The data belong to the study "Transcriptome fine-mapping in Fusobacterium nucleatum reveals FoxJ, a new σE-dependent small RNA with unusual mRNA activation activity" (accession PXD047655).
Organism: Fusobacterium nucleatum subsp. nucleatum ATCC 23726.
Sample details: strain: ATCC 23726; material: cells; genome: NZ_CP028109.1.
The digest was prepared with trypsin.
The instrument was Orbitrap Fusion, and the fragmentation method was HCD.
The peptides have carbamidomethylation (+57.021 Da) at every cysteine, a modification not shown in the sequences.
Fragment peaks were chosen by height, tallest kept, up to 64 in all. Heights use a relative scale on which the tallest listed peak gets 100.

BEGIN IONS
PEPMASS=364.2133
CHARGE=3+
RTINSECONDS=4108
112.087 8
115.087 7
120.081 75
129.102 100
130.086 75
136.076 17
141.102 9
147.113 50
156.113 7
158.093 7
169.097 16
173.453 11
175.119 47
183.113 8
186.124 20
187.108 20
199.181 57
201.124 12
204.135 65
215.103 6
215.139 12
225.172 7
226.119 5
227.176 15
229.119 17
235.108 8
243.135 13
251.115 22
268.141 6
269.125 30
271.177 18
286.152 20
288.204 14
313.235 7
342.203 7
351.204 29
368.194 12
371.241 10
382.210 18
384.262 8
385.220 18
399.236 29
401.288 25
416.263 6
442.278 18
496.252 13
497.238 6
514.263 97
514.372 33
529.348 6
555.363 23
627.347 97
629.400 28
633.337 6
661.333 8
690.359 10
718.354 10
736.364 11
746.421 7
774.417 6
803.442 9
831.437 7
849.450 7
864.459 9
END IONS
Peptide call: LIERLDFGK (secure, 98%)
Mods: none | Molecular formula: C50H83N13O14 | Calculated monoisotopic mass: 1089.6182 Da | Precursor error: -0.2 ppm | Matched intensity: 48% | Cleavages seen: 4 of 8 | Neutral mass: 1089.618 Da
Matched peaks: 147.113 is y1 +K; 204.135 is y2 +G; 351.204 is y3 +F; 864.459 is y7; 227.176 is b2 +LI; 129.102 is y1-18; 130.086 is y1-17; 186.124 is y2-18; 187.108 is y2-17; 199.181 is a2; 385.220 is internal RLD; 399.236 is internal IER; 514.263 is internal ERLD; 112.087 is immonium R-17; 120.081 is immonium F